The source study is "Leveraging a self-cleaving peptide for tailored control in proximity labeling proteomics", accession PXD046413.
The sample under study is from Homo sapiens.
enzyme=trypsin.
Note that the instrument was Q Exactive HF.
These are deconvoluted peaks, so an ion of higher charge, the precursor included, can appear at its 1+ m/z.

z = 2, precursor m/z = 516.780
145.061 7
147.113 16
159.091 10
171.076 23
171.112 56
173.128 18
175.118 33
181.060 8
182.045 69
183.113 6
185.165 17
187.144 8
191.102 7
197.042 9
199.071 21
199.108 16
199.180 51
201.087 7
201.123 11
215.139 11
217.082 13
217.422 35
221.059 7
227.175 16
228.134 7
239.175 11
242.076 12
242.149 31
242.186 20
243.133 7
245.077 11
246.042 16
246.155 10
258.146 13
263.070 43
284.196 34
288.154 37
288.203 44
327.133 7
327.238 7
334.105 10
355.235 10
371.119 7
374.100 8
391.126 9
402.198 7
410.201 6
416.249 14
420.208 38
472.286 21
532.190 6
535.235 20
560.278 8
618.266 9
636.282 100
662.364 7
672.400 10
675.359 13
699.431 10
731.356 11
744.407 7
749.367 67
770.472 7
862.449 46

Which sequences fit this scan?
GILLTDGSEK, firm

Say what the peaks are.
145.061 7 ?
147.113 16 y1
159.091 10 ?
171.076 23 ?
171.112 56 b2
173.128 18 ?
175.118 33 ?
181.060 8 ?
182.045 69 ?
183.113 6 ?
185.165 17 ?
187.144 8 ?
191.102 7 ?
197.042 9 ?
199.071 21 ?
199.108 16 ?
199.180 51 ?
201.087 7 ?
201.123 11 ?
215.139 11 ?
217.082 13 ?
217.422 35 ?
221.059 7 ?
227.175 16 ?
228.134 7 ?
239.175 11 ?
242.076 12 ?
242.149 31 ?
242.186 20 ?
243.133 7 ?
245.077 11 ?
246.042 16 ?
246.155 10 ?
258.146 13 y2-H2O
263.070 43 ?
284.196 34 b3
288.154 37 ?
288.203 44 ?
327.133 7 ?
327.238 7 ?
334.105 10 ?
355.235 10 ?
371.119 7 ?
374.100 8 ?
391.126 9 ?
402.198 7 y4-H2O
410.201 6 ?
416.249 14 ?
420.208 38 y4
472.286 21 ?
532.190 6 ?
535.235 20 y5
560.278 8 ?
618.266 9 y6-H2O
636.282 100 y6
662.364 7 ?
672.400 10 ?
675.359 13 ?
699.431 10 ?
731.356 11 y7-H2O
744.407 7 ?
749.367 67 y7
770.472 7 ?
862.449 46 y8

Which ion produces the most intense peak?
The ion observed at m/z 636.282 is y6. It represents the last 6 residues (TDGSEK), charge 1+.

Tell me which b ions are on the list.
b2 and b3.

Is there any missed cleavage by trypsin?
Zero.

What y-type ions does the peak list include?
y1, y4, y5, y6, y7 and y8.